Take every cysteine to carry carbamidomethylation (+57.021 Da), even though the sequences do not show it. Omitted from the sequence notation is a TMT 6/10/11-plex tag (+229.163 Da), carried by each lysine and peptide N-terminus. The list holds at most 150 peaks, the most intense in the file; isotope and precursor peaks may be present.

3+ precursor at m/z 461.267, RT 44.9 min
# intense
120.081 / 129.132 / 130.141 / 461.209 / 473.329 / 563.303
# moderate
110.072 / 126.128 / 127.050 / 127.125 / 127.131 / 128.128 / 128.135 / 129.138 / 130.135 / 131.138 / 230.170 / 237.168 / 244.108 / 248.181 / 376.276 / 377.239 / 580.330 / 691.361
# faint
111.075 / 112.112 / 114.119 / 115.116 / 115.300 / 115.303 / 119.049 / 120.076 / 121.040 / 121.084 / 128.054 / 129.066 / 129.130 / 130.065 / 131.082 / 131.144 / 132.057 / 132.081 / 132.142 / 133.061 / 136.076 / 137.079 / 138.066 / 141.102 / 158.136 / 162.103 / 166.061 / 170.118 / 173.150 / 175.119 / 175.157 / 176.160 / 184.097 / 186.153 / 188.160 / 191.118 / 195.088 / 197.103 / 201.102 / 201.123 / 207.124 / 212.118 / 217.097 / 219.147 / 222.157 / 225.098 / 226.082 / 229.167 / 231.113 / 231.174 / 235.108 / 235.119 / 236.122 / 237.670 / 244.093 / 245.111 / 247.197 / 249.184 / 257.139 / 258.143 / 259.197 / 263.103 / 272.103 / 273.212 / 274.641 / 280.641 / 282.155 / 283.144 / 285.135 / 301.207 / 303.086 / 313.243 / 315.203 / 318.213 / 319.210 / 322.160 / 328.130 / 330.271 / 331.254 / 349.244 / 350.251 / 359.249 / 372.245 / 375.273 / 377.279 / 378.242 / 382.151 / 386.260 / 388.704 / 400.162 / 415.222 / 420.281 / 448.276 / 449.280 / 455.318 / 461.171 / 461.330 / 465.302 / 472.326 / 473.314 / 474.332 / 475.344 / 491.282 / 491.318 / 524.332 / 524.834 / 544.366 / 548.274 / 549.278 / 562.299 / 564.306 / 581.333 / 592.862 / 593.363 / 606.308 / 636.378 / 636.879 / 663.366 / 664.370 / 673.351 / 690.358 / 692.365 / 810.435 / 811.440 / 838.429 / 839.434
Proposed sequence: FADQFAPK
ID confidence: confident
Competing matches: none found
Mods: only the fixed ones
Theoretical neutral mass: 1380.7807 Da
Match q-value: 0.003
Protein match: RNA helicase (A6N5Z1)
Position in protein: 349-356
Taxon: Plasmodium falciparum
Stretches of unproven order: none
Annotation:
120.081: imm(F)
121.084: imm(F) isotope
126.128: reporter
127.125: reporter
127.131: reporter
128.128: reporter
128.135: reporter
129.130: reporter
129.132: reporter
129.138: reporter
130.135: reporter
130.141: reporter
131.138: reporter
131.144: reporter
230.170: intact tag
231.174: intact tag isotope
237.168: y2++
237.670: y2++ isotope
244.093: int DQ
349.244: a1
359.249: y1-NH3
376.276: y1
377.239: b1
377.279: y1 isotope
378.242: b1 isotope
420.281: a2
448.276: b2
449.280: b2 isotope
455.318: y2-H2O
473.329: y2
474.332: y2 isotope
544.366: y3
563.303: b3
564.306: b3 isotope
663.366: a4
664.370: a4 isotope
673.351: b4-H2O
691.361: b4
692.365: b4 isotope
810.435: a5
811.440: a5 isotope
838.429: b5
839.434: b5 isotope

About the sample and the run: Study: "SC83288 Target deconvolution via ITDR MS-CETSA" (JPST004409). Sample organism: Plasmodium falciparum. Target deconvolution of the antimalarial compound SC83288 in live Plasmodium falciparum using isothermal dose-response mass spectrometry cellular thermal shift assay (ITDR-MS-CETSA). Cells were treated with a 10-point drug concentration range plus DMSO, heated at one of four temperatures (37, 50, 55, 60 °C), and the dose series was multiplexed by TMT labelling and split into 20 high-pH fractions per temperature. Experimental condition: run type: fraction series; material: live cells; treatment: SC83288 dose series and vehicle (DMSO); thermal challenge temperature: 37 °C; TMT channels: 10-point SC83288 concentration range and DMSO; fraction: 8. Protein cleavage by trypsin. Tandem mass spectra were obtained on Q Exactive by means of HCD fragmentation.